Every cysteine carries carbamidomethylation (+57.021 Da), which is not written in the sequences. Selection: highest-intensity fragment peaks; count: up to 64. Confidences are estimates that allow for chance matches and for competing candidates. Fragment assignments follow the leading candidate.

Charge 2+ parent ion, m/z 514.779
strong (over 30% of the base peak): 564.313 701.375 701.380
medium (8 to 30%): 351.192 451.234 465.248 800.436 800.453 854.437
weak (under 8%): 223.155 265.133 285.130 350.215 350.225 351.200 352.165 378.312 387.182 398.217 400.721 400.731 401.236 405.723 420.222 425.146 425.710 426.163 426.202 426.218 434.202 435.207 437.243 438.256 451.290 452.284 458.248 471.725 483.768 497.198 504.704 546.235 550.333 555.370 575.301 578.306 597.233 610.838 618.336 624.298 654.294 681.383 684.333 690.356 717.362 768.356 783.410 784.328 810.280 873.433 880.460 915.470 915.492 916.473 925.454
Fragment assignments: 451.234 y3; 564.313 y4; 701.375 y5; 351.192 y5²⁺; 800.436 y6; 400.721 y6²⁺; 915.470 y7; 465.248 b4; 854.437 b7; 434.202 y3-NH3; 684.333 y5-NH3; 783.410 y6-NH3; 352.165 internal-DVH; 398.217 internal-HLF; 916.473 y7 isotope
First choice: LDVHLFER
Est. probability: 0.99
Competing matches: none
Calculated mass: 1027.5451 Da | Bond coverage: 6 of 7 | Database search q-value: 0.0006 | Taxon: Chryseobacterium nematophagum | Order not shown by the fragments: F6-E7

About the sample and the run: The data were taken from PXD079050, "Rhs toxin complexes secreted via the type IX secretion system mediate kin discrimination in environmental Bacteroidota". The sample was prepared from Chryseobacterium nematophagum. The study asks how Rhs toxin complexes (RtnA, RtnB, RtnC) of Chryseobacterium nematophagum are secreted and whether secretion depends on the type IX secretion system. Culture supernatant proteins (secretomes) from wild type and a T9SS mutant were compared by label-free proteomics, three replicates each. Sample conditions: material: culture supernatant (secreted proteins); genotype: wild type; time: overnight culture; extract: TCA precipitation. Proteins were digested with trypsin. Data acquired on timsTOF HT.